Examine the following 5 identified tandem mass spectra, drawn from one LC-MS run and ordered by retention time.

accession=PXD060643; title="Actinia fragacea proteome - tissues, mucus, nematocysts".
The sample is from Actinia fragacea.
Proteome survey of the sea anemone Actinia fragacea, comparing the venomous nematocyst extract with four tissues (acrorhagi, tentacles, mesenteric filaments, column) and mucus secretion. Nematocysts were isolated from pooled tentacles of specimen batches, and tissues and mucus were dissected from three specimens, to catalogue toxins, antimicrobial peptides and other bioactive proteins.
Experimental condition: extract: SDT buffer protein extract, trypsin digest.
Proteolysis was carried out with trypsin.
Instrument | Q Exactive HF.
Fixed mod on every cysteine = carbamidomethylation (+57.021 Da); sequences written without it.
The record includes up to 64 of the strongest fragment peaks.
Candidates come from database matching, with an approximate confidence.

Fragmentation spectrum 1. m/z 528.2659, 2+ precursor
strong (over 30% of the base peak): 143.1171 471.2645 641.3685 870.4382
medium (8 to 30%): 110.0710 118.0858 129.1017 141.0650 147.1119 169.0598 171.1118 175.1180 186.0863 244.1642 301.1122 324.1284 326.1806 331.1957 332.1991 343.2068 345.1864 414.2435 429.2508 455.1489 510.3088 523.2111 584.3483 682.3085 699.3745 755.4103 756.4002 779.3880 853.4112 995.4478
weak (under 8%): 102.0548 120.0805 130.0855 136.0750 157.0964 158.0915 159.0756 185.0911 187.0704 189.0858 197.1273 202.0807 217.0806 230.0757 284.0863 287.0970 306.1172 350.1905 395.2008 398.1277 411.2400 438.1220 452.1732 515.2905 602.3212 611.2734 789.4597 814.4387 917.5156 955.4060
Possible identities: {"ANDNGLGAPAR": "99%"}
PTMs: none; Chemical formula: C42H70N16O16; Source protein: Acidic mammalian chitinase-like (LOC116307680, A0A6P8J1N3)
Ion assignments: {"internal-GL-CO": 143.1171, "a2": 158.0915, "b2-NH3": 169.0598, "internal-GL": 171.1118, "y1": 175.1180, "b2": 186.0863, "internal-ND-CO": 202.0807, "internal-ND": 230.0757, "b3-NH3": 284.0863, "internal-DNG": 287.0970, "b3": 301.1122, "y3-NH3": 326.1806, "y3": 343.2068, "b4-NH3": 398.1277, "y4": 414.2435, "b5-NH3": 455.1489, "y5": 471.2645, "y6": 584.3483, "y7": 641.3685, "y8": 755.4103, "y9-NH3": 853.4112, "y9": 870.4382}

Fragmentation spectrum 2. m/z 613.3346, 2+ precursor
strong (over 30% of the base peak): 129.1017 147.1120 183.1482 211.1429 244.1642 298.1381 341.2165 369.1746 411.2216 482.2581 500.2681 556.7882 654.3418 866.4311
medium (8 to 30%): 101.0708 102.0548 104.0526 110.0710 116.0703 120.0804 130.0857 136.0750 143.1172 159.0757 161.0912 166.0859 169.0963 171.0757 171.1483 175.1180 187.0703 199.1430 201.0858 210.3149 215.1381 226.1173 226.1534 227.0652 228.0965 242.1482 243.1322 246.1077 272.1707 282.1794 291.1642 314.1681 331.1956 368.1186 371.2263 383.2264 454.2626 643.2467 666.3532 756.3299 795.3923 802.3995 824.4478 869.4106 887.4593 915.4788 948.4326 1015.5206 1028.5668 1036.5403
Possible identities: {"IPQCQELLPK": "99%"}
PTMs: only the fixed ones; Chemical formula: C54H92N14O16S; Source protein: Citrate synthase (LOC116294454, A0A6P8HZ75)
Ion assignments: {"immonium Q": 101.0708, "immonium E": 102.0548, "y1-H2O": 129.1017, "y1-NH3": 130.0857, "y1": 147.1120, "a2": 183.1482, "b2": 211.1429, "y2-H2O": 226.1534, "y2": 244.1642, "y9++": 556.7882, "internal-PQCQE": 643.2467, "b6": 756.3299, "b7": 869.4106, "y7": 887.4593, "y8": 1015.5206}

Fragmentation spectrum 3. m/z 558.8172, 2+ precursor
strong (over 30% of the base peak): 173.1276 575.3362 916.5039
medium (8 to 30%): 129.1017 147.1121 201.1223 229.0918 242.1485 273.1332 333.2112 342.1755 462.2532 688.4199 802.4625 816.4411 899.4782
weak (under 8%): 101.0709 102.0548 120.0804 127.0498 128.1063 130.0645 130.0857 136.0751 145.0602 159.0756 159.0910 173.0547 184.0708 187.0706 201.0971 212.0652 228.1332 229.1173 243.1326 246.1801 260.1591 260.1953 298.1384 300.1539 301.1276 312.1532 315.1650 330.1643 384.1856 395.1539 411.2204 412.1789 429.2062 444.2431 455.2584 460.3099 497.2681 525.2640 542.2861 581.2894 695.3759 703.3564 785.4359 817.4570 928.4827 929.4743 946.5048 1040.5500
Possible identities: {"SLNNLIESVK": "99%"}
PTMs: none; Chemical formula: C48H85N13O17; Source protein: 60S ribosomal protein L7a (LOC116298215, A0A6P8I3M9)
Ion assignments: {"immonium E": 102.0548, "y1-H2O": 129.1017, "y1-NH3": 130.0857, "y1": 147.1121, "a2": 173.1276, "internal-NN-CO": 201.0971, "b2": 201.1223, "internal-LN": 228.1332, "internal-NN": 229.0918, "internal-IE": 243.1326, "y2": 246.1801, "b3-NH3": 298.1384, "internal-IES-H2O": 312.1532, "b3": 315.1650, "internal-IES": 330.1643, "y3": 333.2112, "internal-LNN": 342.1755, "b4-NH3": 412.1789, "b4": 429.2062, "y4-H2O": 444.2431, "internal-LNNL": 455.2584, "y4": 462.2532, "b5-NH3": 525.2640, "b5": 542.2861, "y5": 575.3362, "y6": 688.4199, "y7-NH3": 785.4359, "y7": 802.4625, "y8-NH3": 899.4782, "y8": 916.5039}

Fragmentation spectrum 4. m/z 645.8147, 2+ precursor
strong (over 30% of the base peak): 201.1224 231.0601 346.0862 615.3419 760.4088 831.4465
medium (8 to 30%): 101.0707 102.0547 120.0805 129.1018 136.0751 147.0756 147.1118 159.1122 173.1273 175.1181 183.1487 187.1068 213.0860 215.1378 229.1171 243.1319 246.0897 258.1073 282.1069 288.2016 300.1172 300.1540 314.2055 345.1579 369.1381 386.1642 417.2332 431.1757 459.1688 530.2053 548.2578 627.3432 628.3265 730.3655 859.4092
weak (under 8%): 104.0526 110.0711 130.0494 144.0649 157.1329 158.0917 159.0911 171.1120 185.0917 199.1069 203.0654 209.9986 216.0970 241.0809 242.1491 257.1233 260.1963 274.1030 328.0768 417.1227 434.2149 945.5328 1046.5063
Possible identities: {"DDDIAIVNAGMR as its M+1 isotope": "99%"}
PTMs: none; Chemical formula: C52H88N16O20S
Ion assignments: {"immonium M": 104.0526, "y1-NH3": 158.0917, "y1": 175.1181, "a2": 203.0654, "b2": 231.0601, "internal-DIA": 300.1540, "b3-H2O": 328.0768, "b3": 346.0862, "a4": 431.1757, "y4": 434.2149, "b4": 459.1688, "b5": 530.2053, "y5": 548.2578, "y7": 760.4088, "y8": 831.4465}

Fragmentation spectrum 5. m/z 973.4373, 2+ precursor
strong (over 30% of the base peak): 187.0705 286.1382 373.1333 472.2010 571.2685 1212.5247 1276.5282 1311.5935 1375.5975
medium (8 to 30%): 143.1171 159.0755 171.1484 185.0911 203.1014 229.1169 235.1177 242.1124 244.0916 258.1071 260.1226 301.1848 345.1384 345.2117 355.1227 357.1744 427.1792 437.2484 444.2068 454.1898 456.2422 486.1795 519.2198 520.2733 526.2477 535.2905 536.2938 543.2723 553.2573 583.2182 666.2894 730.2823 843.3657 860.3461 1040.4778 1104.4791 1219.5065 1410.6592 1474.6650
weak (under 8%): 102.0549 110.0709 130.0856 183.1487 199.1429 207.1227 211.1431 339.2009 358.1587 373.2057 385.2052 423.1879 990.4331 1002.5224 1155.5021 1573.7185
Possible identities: {"DAGEVVVGDGGFLFCM(+15.99)EK": "99%"}
PTMs: oxidation on M16; Chemical formula: C84H128N20O29S2; Source protein: Betaine--homocysteine S-methyltransferase 1-like isoform X1 (LOC116297504, A0A6P8I1E8)
Ion assignments: {"immonium E": 102.0549, "y1-NH3": 130.0856, "a2": 159.0755, "internal-VV-CO": 171.1484, "b2": 187.0705, "internal-VV": 199.1429, "internal-EV": 229.1169, "b3": 244.0916, "internal-AGE": 258.1071, "internal-GEV": 286.1382, "a4": 345.1384, "b4-H2O": 355.1227, "internal-AGEV": 357.1744, "b4": 373.1333, "internal-GEVV": 385.2052, "y3": 423.1879, "a5": 444.2068, "b5-H2O": 454.1898, "b5": 472.2010, "y4-CH4SO": 519.2198, "a6": 543.2723, "b6-H2O": 553.2573, "b6": 571.2685, "y4": 583.2182, "y5-CH4SO": 666.2894, "y5": 730.2823, "y6": 843.3657, "y7": 990.4331, "y9-CH4SO": 1040.4778, "y9": 1104.4791, "y10-CH4SO": 1155.5021, "y11-CH4SO": 1212.5247, "y10": 1219.5065, "y11": 1276.5282, "y12-CH4SO": 1311.5935, "y12": 1375.5975, "y13-CH4SO": 1410.6592, "y13": 1474.6650, "y14": 1573.7185}